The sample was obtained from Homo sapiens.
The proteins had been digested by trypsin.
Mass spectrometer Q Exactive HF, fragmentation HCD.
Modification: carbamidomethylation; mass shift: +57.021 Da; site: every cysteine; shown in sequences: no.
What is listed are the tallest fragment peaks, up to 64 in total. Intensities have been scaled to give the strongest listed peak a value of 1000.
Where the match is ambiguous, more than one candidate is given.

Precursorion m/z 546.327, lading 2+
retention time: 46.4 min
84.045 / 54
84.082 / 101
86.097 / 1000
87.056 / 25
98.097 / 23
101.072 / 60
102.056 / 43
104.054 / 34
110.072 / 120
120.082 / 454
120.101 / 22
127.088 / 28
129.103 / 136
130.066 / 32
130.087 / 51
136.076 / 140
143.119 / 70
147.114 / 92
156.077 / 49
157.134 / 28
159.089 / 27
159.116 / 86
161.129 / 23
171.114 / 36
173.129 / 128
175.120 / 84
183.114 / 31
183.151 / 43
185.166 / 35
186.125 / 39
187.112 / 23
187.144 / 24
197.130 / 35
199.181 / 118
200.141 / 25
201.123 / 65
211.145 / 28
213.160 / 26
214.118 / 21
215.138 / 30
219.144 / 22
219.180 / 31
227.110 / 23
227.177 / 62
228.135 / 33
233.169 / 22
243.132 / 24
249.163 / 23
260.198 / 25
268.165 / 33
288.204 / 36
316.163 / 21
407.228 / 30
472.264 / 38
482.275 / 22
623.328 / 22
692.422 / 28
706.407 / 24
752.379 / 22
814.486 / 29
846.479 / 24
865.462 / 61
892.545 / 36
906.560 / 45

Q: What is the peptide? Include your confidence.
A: ILIEFDTLK - confident, 98%

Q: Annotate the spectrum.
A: 84.045 immonium E-H2O, 84.082 immonium K-NH3, 86.097 immonium L/I, 102.056 immonium E, 120.082 immonium F, 129.103 y_1-H2O, 130.087 y_1-NH3, 147.114 y_1, 187.144 int. TL-CO, 197.130 int. TL-H2O, 199.181 a_2, 215.138 int. TL, 227.177 b_2, 243.132 int. IE, 260.198 y_2, 623.328 y_5, 752.379 y_6, 865.462 y_7

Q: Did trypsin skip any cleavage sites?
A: Missed cleavages: none.

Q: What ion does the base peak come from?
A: The annotation at m/z 86.097 is immonium L/I, which stands for the immonium ion of leucine or isoleucine.

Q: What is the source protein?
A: Protein mono-ADP-ribosyltransferase PARP14 (PARP14, Q460N5), residues 422 to 430.